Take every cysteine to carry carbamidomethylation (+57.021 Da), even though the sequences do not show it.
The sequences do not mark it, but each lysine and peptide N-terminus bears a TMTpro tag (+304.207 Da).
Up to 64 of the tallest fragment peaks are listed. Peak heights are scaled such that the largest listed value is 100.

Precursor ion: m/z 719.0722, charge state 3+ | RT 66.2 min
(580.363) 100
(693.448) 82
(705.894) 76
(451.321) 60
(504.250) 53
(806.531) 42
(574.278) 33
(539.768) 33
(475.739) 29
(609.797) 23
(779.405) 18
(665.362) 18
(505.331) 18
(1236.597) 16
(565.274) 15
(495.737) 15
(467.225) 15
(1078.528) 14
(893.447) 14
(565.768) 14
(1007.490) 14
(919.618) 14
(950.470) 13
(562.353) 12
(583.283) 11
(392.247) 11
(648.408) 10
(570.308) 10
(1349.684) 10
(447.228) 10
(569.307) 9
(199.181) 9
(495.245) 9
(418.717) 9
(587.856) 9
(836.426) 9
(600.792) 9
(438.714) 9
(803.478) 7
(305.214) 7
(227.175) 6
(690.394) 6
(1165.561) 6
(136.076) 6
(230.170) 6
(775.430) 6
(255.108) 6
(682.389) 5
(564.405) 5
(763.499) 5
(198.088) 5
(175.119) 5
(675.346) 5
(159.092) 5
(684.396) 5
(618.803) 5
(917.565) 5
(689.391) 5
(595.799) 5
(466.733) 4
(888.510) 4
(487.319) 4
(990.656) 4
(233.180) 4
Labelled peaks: 580.363 y_2, 693.448 y_3, 451.321 y_1, 806.531 y_4, 779.405 b_4, 665.362 b_3, 505.331 b_2, 1236.597 b_11, 1078.528 b_9, 893.447 b_6, 1007.490 b_8, 919.618 y_5, 950.470 b_7, 562.353 y_2-H2O, 392.247 b_1, 1349.684 b_12, 199.181 internal LL-CO, 836.426 b_5, 305.214 intact tag, 227.175 internal LL, 1165.561 b_10, 487.319 b_2-H2O, 990.656 y_6
ID: SICNGGGGASALLIEK
Match confidence: 0.99
Next best: none close
Mods: only the fixed ones
Chemical formula: C80[13C]14H161N21[15N]4O29S
Theoretical neutral mass: 2154.1964 Da
Protein's organism: Mus musculus
Observed mass: 2154.195 Da
Order not fixed by the main ion series: none

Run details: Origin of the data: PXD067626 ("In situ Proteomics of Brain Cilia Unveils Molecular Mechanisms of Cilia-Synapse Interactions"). Biological source: Mus musculus. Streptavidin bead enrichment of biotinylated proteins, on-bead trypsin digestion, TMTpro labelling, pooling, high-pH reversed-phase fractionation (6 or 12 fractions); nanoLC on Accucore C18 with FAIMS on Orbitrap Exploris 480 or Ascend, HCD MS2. Conditions of this sample: extract: streptavidin-enriched biotinylated proteins; fraction: fraction 7. The enzyme used for digestion was trypsin. Fragmentation was done with HCD.